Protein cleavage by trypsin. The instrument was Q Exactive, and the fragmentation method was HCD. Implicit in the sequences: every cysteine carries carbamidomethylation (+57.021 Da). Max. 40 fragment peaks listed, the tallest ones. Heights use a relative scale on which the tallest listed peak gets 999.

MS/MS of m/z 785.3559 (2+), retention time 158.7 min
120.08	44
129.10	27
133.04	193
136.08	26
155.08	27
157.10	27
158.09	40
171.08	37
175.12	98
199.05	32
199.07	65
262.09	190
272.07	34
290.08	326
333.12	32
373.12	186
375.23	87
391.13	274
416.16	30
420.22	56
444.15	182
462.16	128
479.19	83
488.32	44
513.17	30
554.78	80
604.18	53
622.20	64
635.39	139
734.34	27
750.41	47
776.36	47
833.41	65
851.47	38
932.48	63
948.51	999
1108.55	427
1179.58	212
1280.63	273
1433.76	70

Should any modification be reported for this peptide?
No, none.

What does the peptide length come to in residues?
Residues: 13.

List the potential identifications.
CETACPTDFLSIR (secure, 99%)

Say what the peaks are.
175.12 is y1 | 375.23 is y3 | 488.32 is y4 | 635.39 is y5 | 750.41 is y6 | 851.47 is y7 | 948.51 is y8 | 1108.55 is y9 | 554.78 is y9(2+) | 1179.58 is y10 | 1280.63 is y11 | 290.08 is b2 | 391.13 is b3 | 462.16 is b4 | 622.20 is b5 | 158.09 is y1-NH3 | 272.07 is b2-H2O | 373.12 is b3-H2O | 444.15 is b4-H2O | 604.18 is b5-H2O | 133.04 is a1 | 262.09 is a2 | 776.36 is precursor-H2O(2+) | 333.12 is internal TAC | 120.08 is F immonium

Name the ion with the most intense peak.
m/z 948.51 is identified as y8, representing the last 8 residues (PTDFLSIR), charge 1+.

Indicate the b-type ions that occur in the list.
b2, b3, b4 and b5.

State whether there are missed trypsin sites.
No site was missed.

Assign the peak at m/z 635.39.
m/z 635.39: y5, the last 5 residues (FLSIR), charge 1+.